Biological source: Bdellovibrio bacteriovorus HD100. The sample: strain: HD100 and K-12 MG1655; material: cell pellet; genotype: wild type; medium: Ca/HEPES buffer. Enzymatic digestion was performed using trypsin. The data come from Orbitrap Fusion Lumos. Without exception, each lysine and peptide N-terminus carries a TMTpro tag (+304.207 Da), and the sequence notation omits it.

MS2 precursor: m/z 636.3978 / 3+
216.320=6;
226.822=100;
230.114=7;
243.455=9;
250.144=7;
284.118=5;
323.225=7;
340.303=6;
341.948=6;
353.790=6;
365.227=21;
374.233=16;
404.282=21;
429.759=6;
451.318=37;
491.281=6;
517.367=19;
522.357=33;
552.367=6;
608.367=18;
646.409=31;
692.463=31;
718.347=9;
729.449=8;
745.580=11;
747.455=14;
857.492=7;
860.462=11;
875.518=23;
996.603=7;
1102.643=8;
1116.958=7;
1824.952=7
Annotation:
230.114: TQ internal
404.282: b1
451.318: y1
517.367: b2
522.357: y2
646.409: b3
692.463: y4
729.449: b4-H2O
747.455: b4
875.518: b5
1102.643: b7
Proposed peptide: VLETQLNLGLAK
Estimated probability: 0.99
Alternatives: nothing close
Modifications: only the fixed ones | Calculated monoisotopic mass: 1906.1748 Da | Intensity explained: 45% | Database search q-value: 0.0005 | Protein: Triosephosphate isomerase (tpiA, Q6MP18) | Residues: 140-151 | Neutral mass: 1906.172 Da | Residues the ladder does not order: L6-N7, G9-L10